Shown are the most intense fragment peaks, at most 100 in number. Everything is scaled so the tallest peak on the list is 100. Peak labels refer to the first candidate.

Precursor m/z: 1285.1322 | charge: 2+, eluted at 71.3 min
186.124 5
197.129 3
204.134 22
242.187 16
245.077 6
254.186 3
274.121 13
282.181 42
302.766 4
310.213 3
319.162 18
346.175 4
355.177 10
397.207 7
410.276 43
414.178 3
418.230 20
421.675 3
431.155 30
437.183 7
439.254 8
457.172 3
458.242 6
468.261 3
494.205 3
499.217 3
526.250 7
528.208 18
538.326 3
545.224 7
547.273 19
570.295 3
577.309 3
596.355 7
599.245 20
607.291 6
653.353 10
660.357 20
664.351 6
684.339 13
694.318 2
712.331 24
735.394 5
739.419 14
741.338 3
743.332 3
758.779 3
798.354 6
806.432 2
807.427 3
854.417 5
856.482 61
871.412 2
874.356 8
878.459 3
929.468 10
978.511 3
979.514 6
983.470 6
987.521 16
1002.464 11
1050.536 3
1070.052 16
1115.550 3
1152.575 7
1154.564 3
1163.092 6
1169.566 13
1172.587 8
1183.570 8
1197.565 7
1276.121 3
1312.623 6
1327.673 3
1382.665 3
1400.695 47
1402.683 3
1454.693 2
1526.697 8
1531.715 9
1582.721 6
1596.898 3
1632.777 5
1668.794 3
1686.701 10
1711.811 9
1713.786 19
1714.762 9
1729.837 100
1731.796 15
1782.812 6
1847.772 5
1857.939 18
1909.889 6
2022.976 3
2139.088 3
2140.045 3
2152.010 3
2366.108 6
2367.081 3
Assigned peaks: {"1729.837": "y16", "856.482": "y8", "1400.695": "y13", "410.276": "PALK internal", "282.181": "PAL internal", "431.155": "b3", "712.331": "b6", "204.134": "y2", "599.245": "b5", "418.230": "y4", "660.357": "y6", "1713.786": "b15", "547.273": "y5", "319.162": "y3", "528.208": "b4", "1857.939": "y17", "987.521": "y9", "242.187": "LK internal", "1070.052": "y20(2+)", "1169.566": "b10", "684.339": "a6", "355.177": "WPA internal", "929.468": "y17(2+)", "653.353": "PVLEVD internal", "1711.811": "y16-H2O", "1531.715": "y14", "439.254": "PVLE internal", "1183.570": "b21(2+)", "1172.587": "y11", "545.224": "PMGQM internal", "1163.092": "y21(2+)", "1582.721": "b14", "2366.108": "b21", "245.077": "b2", "1909.889": "b17", "458.242": "KPTM internal", "186.124": "y2-H2O", "1632.777": "y15", "468.261": "WPAL internal", "2152.010": "b19", "1276.121": "precursor-H2O(2+)", "538.326": "PVLEV internal", "310.213": "PVL internal", "414.178": "PMGQ internal", "197.129": "PV internal", "1154.564": "y21-NH3(2+)", "2022.976": "b18", "2139.088": "y20", "1382.665": "y13-H2O", "1454.693": "b13", "694.318": "b6-H2O"}
Best candidate: DEWPALKPTMPMGQMPVLEVDGK, probability 0.99
PTMs: none | Formula: C114H181N27O34S3 | Calculated monoisotopic mass: 2568.2426 Da | Backbone bonds with an ion: 18 of 22 | Organism: Drosophila melanogaster | Residues the ladder does not order: D1-E2, P11-M12, P16-V17, G22-K23

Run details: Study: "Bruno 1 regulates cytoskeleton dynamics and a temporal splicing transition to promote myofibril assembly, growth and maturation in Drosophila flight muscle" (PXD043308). Biological source: Drosophila melanogaster. The sample: material: flight muscle. Cleaved with trypsin. Mass spectrometer: Q Exactive HF. Fragmentation method: HCD.